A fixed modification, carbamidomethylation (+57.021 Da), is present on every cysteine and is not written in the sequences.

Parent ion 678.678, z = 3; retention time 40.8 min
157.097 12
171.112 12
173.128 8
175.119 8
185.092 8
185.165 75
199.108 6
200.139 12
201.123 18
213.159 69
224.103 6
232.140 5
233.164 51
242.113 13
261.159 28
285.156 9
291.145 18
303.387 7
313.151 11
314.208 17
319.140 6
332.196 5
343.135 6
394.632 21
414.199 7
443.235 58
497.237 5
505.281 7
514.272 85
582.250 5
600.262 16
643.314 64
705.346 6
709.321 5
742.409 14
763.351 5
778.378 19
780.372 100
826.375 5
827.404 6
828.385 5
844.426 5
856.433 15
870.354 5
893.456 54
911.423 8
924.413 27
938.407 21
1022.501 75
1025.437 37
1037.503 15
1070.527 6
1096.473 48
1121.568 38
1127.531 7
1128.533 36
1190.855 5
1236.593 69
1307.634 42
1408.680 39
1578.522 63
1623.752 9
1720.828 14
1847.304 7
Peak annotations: y1 +R at 175.12, y2 +G at 232.14, y4 +PN at 443.24, y5 +A at 514.27, y6 +E at 643.31, y7 +H at 780.37, y8 +I at 893.46, y9 +E at 1022.50, y10 +V at 1121.57, y11 +D at 1236.59, y12 +A at 1307.63, y13 +T at 1408.68, y17 at 1720.83, b2 +IV at 213.16, b3 +T at 314.21, y7-NH3 at 763.35, a2 at 185.17, int. PS-CO at 157.10, int. TP-CO at 171.11, int. VT-CO at 173.13, int. PS at 185.09, int. TP at 199.11, int. VT at 201.12, int. PSG-H2O at 224.10, int. PSG at 242.11, int. PSGA at 313.15, int. PSGAT at 414.20
Candidate sequences:
1. IVTPSGATADVEIHEAPNGR - firm
Modifications: none
Calculated mass: 2033.0178 Da
Intensity explained: 62%
Bonds covered: 14 of 19
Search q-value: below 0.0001
Measured neutral mass: 2033.012 Da
Residues the ladder does not order: I1-V2, P4-A7, P17-N18
Probable second peptide in the scan: FLASCSADMQVK [z=2] - b2 at 261.16, b3 at 332.20, y4 at 505.28, y7 at 778.38, y8 at 938.41, y9 at 1025.44, y10 at 1096.47

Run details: Species of origin: Schistosoma mansoni. Conditions of this sample: material: esophageal fragment of adult worm; time: adult, 45 days after mouse infection. The protease used was trypsin. Tandem mass spectra were obtained on Q Exactive HF.